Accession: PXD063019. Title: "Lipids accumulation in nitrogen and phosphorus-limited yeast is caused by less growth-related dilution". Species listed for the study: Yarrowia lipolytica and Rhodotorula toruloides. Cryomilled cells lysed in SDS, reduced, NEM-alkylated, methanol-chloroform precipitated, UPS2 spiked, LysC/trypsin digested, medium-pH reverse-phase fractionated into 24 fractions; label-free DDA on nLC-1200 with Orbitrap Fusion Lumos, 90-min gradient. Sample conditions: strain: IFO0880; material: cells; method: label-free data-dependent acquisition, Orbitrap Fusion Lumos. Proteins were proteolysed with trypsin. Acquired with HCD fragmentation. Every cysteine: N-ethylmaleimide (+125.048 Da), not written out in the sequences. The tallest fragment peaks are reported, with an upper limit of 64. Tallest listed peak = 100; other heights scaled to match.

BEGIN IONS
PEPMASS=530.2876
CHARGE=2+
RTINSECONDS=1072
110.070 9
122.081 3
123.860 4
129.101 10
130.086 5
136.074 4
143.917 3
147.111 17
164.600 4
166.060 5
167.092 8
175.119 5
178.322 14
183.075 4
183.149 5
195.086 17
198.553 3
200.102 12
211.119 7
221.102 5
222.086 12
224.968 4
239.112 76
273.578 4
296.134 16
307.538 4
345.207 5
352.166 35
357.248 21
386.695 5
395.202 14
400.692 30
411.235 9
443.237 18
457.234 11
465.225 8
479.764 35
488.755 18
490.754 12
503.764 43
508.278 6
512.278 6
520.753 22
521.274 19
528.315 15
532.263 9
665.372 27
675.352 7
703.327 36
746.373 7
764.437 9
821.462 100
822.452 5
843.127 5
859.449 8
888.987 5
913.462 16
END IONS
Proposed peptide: THGVHGNPLK
Probability correct: 99%
PTMs: none | Backbone bonds with an ion: 8 of 9 | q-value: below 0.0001 | Neutral mass: 1058.561 Da | Cleavage: one end was not made by the enzyme
Matched peaks: [(110.070, "imm. H"), (129.101, "y1-H2O+"), (130.086, "y1-NH3+"), (147.111, "y1+"), (167.092, "internal HG-CO"), (195.086, "internal HG"), (211.119, "a2+"), (221.102, "b2-H2O+"), (239.112, "b2+"), (296.134, "b3+"), (352.166, "b7++"), (357.248, "y3+"), (395.202, "b4+"), (400.692, "b8++"), (411.235, "y8++"), (457.234, "b9++"), (479.764, "y9++"), (521.274, "precursor-H2O++"), (528.315, "y5+"), (532.263, "b5+"), (665.372, "y6+"), (703.327, "b7+"), (764.437, "y7+"), (821.462, "y8+"), (913.462, "b9+")]